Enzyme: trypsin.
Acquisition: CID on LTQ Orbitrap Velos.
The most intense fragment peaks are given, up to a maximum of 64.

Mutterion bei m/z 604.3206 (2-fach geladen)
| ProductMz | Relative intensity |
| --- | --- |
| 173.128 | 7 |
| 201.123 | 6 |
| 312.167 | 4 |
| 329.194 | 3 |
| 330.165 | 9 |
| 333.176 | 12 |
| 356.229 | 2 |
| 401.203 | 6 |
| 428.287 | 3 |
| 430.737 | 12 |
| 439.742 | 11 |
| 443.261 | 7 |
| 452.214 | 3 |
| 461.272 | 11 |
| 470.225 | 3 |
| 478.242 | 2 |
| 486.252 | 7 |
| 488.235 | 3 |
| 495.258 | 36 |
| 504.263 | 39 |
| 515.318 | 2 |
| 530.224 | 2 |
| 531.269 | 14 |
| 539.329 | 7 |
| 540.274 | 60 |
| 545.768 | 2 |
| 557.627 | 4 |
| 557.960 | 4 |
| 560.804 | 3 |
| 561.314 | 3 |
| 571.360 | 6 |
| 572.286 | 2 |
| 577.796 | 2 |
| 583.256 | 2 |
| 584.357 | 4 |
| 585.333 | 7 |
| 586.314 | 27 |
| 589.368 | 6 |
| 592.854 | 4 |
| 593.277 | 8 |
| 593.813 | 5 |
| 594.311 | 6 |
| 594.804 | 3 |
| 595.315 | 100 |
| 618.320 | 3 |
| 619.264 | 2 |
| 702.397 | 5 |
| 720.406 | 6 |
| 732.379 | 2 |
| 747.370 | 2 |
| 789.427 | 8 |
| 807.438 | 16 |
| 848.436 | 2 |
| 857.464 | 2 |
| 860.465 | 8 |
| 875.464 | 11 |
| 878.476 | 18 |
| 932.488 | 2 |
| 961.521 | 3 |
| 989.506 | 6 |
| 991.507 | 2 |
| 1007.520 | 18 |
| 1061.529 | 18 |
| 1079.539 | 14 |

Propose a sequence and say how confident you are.
1. SIEASMKKGEK	0.99

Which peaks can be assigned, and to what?
a2 173.128
b2 201.123
b3 330.165
y3 333.176
b4 401.203
y8-H2O^2+ 430.737
y8^2+ 439.742
y4-H2O 443.261
y4 461.272
b5-H2O 470.225
b5 488.235
y9-H2O^2+ 495.258
y9^2+ 504.263
b10^2+ 531.269
y10^2+ 560.804
y5-H2O 571.360
y5 589.368
parent-H2O^2+ 595.315
y6-H2O 702.397
y6 720.406
b7 747.370
y7-H2O 789.427
y7 807.438
y8-H2O 860.465
b8 875.464
y8 878.476
b9 932.488
y9-H2O 989.506
y9 1007.520
b10 1061.529

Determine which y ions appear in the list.
y3, y4, y5, y6, y7, y8, y9 and y10.